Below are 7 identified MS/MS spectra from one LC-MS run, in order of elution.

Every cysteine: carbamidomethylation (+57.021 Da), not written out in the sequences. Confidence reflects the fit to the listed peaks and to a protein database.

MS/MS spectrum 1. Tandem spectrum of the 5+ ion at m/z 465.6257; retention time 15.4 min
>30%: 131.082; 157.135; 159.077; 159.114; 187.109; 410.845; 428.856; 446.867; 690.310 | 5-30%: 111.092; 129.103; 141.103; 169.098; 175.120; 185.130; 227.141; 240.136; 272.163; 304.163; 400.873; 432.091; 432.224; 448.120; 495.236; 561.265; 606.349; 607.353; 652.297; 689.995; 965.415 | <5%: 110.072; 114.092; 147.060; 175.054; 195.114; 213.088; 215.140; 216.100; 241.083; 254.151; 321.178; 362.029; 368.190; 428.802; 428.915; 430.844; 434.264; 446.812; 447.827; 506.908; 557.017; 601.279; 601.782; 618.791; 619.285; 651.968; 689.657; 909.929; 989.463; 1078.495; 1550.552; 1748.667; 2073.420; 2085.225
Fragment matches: y1 = 175.120; y2 = 304.163; y3 = 432.224; y4 = 561.265; y5 = 690.310; y8 = 989.463; y8++ = 495.236; y10++ = 601.279; y16+++ = 651.968; y17+++ = 689.657; b2 = 187.109; b2-H2O = 169.098; b3-H2O = 240.136; a2 = 159.114; int(SAL-H2O) = 254.151; int(SAL) = 272.163; immonium H = 110.072; y10++ M+1 = 601.782; y17+++ M+1 = 689.995
Plausible peptides: {"VSALTNHDREPDNGKEEQER": "99%"}
Observed mass: 2323.092 Da; Order not shown by the fragments: V1-S2, T5-E10, P11-D12, N13-K15

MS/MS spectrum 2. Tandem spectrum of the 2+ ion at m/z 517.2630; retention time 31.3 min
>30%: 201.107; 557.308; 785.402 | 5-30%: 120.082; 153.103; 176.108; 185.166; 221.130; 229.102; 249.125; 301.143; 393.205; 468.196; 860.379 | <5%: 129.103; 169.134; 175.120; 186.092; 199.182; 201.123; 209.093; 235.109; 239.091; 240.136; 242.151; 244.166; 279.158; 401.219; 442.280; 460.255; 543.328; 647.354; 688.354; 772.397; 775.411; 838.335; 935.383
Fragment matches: y1 = 175.120; y4 = 460.255; y5 = 557.308; y5++ = 279.158; y6 = 688.354; y7 = 785.402; y7++ = 393.205; b2 = 249.125; a2 = 221.130; int(PM-CO) = 201.107; int(PM) = 229.102; immonium F = 120.082
Plausible peptides: {"FTPMPSTPR": "99%"}
Observed mass: 1032.511 Da; Order not shown by the fragments: F1-T2, S6-P8

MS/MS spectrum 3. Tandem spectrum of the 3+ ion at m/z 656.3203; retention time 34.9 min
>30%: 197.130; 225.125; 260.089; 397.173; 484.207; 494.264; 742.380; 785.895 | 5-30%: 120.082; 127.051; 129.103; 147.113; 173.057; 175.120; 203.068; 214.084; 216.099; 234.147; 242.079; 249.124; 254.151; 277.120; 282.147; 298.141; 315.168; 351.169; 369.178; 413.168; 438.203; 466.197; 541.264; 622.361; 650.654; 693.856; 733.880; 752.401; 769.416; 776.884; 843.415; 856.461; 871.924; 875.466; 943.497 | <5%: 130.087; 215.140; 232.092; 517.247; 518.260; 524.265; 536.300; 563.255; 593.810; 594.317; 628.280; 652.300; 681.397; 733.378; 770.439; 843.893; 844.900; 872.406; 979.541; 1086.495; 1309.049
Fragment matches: y1 = 147.113; y2 = 234.147; y4 = 494.264; y5 = 622.361; y7 = 856.461; y8 = 943.497; y9++ = 536.300; y10++ = 593.810; y12++ = 693.856; y13++ = 742.380; y14++ = 785.895; y15++ = 843.415; y16++ = 871.924; b2 = 225.125; b3 = 282.147; b4 = 397.173; b5 = 484.207; b7 = 652.300; y1-H2O = 129.103; y1-NH3 = 130.087; y6-NH3 = 752.401; y13-H2O++ = 733.378; y14-H2O++ = 776.884; b5-H2O = 466.197; b6-H2O = 563.255; a2 = 197.130; a3 = 254.151; a4 = 369.178; p-NH3+++ = 650.654; int(GD) = 173.057; int(DS) = 203.068; int(GDS-H2O) = 242.079; int(GDS) = 260.089; int(PAE) = 298.141; int(PAED) = 413.168; int(PAEDK) = 541.264; immonium F = 120.082
Plausible peptides: {"(pyro)-QLGDSPAEDKSSFKPYSK": "99%"}
Observed mass: 1965.939 Da; Order not shown by the fragments: Q1-L2, S12-F13, P15-Y16

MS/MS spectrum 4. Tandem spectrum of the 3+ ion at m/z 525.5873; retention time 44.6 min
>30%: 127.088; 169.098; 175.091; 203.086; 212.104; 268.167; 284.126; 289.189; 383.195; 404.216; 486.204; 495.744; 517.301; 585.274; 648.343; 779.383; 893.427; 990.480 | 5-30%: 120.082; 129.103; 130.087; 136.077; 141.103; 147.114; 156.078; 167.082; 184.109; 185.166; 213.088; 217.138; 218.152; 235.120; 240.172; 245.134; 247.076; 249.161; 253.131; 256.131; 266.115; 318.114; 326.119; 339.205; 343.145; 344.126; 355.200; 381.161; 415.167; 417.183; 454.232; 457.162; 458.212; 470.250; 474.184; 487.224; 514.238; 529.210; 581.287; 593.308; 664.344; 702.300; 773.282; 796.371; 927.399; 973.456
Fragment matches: y1 = 147.114; y2 = 218.152; y3 = 289.189; y4 = 404.216; y5 = 517.301; y6 = 648.343; y7 = 779.383; y8 = 893.427; y9 = 990.480; y9++ = 495.744; b2 = 203.086; b3 = 318.114; b4 = 415.167; b5 = 486.204; b6 = 585.274; b8 = 796.371; y1-H2O = 129.103; y1-NH3 = 130.087; y9-NH3 = 973.456; a2 = 175.091; a5 = 458.212; int(PA-CO) = 141.103; int(PA) = 169.098; int(PN-CO) = 184.109; int(PN) = 212.104; int(DP) = 213.088; int(MI-CO) = 217.138; int(MI) = 245.134; int(MD) = 247.076; int(PAV) = 268.167; int(DPA) = 284.126; int(PNM) = 343.145; int(DPAV) = 383.195; int(PNMM) = 474.184; int(PNMMID) = 702.300
Plausible peptides: {"AMDPAVPNMMIDAAK": "99%"}
Observed mass: 1573.740 Da; Order not shown by the fragments: A1-M2

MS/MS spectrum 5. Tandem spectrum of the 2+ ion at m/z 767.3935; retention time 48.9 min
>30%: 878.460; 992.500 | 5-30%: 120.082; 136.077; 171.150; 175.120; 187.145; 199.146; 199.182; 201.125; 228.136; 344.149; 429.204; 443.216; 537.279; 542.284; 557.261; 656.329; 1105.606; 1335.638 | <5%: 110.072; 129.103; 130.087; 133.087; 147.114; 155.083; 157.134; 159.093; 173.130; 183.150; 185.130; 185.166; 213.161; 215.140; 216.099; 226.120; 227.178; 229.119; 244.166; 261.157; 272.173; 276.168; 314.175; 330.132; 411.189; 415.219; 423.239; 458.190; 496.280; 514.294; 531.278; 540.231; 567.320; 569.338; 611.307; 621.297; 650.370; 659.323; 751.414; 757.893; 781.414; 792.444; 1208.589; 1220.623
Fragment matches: y1 = 175.120; y2 = 276.168; y3 = 423.239; y4 = 537.279; y5 = 650.370; y6 = 781.414; y7 = 878.460; y8 = 992.500; y9 = 1105.606; y10 = 1220.623; y11 = 1335.638; b2 = 199.146; b3 = 314.175; b4 = 429.204; b5 = 542.284; b6 = 656.329; y11-H2O++ = 659.323; b4-H2O = 411.189; a2 = 171.150; a5 = 514.294; int(DL-CO) = 201.125; int(LN) = 228.136; int(DL) = 229.119; int(VDD) = 330.132; int(DDL) = 344.149; int(VDDL) = 443.216; int(DDLN) = 458.190; immonium F = 120.082
Plausible peptides: {"VVDDLNPMLNFTR": "99%"}
Observed mass: 1532.772 Da; Order not shown by the fragments: none

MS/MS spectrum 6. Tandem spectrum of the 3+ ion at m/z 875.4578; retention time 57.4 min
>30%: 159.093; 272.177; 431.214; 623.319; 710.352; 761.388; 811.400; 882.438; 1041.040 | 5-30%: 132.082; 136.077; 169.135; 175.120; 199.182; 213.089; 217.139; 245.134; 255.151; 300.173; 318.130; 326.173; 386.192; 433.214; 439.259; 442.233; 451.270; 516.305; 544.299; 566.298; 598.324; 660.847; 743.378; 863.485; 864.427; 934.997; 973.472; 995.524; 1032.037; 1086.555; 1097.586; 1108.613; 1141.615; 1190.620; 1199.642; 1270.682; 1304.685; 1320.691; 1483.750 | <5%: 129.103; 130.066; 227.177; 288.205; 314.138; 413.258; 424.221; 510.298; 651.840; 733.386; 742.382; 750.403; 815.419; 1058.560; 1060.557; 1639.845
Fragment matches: y1 = 175.120; y2 = 288.205; y3 = 451.270; y4 = 566.298; y5 = 623.319; y6 = 710.352; y7 = 811.400; y8 = 882.438; y9 = 995.524; y10 = 1108.613; y12 = 1320.691; y12++ = 660.847; y13 = 1483.750; y13++ = 742.382; y15 = 1639.845; y17++ = 934.997; y19++ = 1041.040; y20++ = 1097.586; y21++ = 1190.620; b2 = 245.134; b3 = 431.214; b4 = 544.299; b10 = 1141.615; b11 = 1304.685; b14++ = 815.419; y8-H2O = 864.427; y8-NH3++ = 433.214; y12-H2O++ = 651.840; y19-H2O++ = 1032.037; a2 = 217.139; a4 = 516.305; int(LL-CO) = 199.182; int(PD) = 213.089; int(LL) = 227.177; int(WI-CO) = 272.177; int(WI) = 300.173; int(PDT) = 314.138; int(MW) = 318.130; int(IPD) = 326.173; int(PDLL) = 439.259; int(PDTK) = 442.233; int(PDLLA) = 510.298; int(PDTKGV) = 598.324; immonium Y = 136.077; immonium W = 159.093
Plausible peptides: {"LMWIPDTKGVYPDLLATSGDYLR": "99%"}
Observed mass: 2623.352 Da; Order not shown by the fragments: L1-M2, P5-D6, T7-K8, G9-V10, P12-D13

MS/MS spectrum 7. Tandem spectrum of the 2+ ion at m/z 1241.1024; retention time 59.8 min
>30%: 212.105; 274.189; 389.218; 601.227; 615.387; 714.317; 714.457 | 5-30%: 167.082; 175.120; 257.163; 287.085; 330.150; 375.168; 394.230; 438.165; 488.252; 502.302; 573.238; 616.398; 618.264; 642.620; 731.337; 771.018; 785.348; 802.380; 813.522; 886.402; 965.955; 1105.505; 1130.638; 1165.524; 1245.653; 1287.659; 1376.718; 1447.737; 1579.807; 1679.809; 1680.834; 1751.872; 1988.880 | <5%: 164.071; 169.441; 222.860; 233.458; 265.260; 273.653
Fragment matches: y1 = 175.120; y2 = 274.189; y3 = 389.218; y4 = 502.302; y5 = 615.387; y6 = 714.457; y7 = 813.522; y10 = 1130.638; y11 = 1245.653; y12 = 1376.718; y13 = 1447.737; y15 = 1679.809; b5 = 618.264; b6 = 731.337; b7 = 802.380; b10 = 1105.505; y2-NH3 = 257.163; b4-NH3 = 438.165; b5-NH3 = 601.227; b6-NH3 = 714.317; b7-NH3 = 785.348; b8-NH3 = 886.402; int(PN) = 212.105; int(PNY) = 375.168; int(PNYL) = 488.252
Plausible peptides: {"QDPNYLATMAMDGMEVVILDVR": "99%"}
Observed mass: 2480.190 Da; Order not shown by the fragments: Q1-Y5, T8-M9, G13-E15

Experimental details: The sample was obtained from Homo sapiens. The proteins had been digested by trypsin. Fragment ions were generated by HCD.